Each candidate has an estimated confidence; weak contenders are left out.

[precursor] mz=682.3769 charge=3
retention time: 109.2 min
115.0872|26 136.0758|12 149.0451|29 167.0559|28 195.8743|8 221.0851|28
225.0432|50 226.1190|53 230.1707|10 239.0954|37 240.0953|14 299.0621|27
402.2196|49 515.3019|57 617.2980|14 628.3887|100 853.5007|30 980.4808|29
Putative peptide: [TMT6plex]-GDILPQLVYSLAEQNR 90%
Modified residues: a TMT 6/10/11-plex tag on the N-terminus
Mass error: -3.3 ppm
Intensity explained: 59%
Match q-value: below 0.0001
Protein: Sperm-associated antigen 6 (spag6, Q6GMH8)
Position in protein: 82-97
Protein's organism: Danio rerio
Annotated peaks: 136.0758: Y immonium, 226.1190: internal PQ, 230.1707: whole tag, 402.2196: b(2), 515.3019: b(3), 617.2980: y(5), 628.3887: b(4), 853.5007: b(6), 980.4808: y(8)

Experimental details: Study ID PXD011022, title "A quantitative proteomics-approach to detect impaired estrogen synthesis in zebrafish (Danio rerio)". organism=Danio rerio. Conditions of this sample: material: testis; time: 21 days exposure. The peptides come from proteins digested with trypsin. Mass spectrometer used: Q Exactive.